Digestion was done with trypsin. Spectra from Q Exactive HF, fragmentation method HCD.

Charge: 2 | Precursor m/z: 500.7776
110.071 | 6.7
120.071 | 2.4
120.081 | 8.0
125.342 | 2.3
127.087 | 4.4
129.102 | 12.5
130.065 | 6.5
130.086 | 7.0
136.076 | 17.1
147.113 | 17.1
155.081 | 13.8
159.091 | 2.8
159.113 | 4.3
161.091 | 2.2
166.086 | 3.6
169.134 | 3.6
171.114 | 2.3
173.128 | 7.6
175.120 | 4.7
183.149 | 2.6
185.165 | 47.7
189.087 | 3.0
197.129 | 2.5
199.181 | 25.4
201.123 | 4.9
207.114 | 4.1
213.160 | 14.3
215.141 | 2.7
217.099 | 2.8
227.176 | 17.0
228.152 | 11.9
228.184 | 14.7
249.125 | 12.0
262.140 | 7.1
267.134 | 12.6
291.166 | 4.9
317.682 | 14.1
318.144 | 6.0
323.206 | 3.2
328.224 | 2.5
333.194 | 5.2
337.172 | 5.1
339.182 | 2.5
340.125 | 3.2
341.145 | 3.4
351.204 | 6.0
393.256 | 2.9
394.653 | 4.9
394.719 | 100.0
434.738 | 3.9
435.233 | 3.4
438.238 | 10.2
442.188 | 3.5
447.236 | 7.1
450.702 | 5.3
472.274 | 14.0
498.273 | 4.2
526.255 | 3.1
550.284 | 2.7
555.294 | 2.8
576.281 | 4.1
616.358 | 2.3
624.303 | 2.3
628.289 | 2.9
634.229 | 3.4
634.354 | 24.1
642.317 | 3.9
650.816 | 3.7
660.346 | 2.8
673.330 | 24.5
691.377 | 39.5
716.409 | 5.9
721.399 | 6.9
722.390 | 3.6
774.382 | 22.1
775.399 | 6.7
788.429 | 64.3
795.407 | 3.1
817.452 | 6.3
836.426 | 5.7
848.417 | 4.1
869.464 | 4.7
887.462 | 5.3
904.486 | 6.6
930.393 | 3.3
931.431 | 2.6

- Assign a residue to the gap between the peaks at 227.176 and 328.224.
  gap=101.048; residue=threonine (T); residue mass=101.048

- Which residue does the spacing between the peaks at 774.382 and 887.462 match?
  The step is 113.080; leucine or isoleucine (L/I) has residue mass 113.084 and matches it.

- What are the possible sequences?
  ILTPENWK
Chance of being right: 99%

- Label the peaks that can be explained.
  147.11 is y1, 333.19 is y2, 447.24 is y3, 576.28 is y4, 673.33 is y5, 337.17 is y5^2, 774.38 is y6, 887.46 is y7, 227.18 is b2, 328.22 is b3, 129.10 is y1-H2O, 130.09 is y1-NH3, 869.46 is y7-H2O, 435.23 is y7-H2O^2, 836.43 is b7-H2O, 199.18 is a2, 159.09 is immonium W

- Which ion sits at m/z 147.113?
  Peak at m/z 147.113, assigned y1: the last residue (K), charge 1+.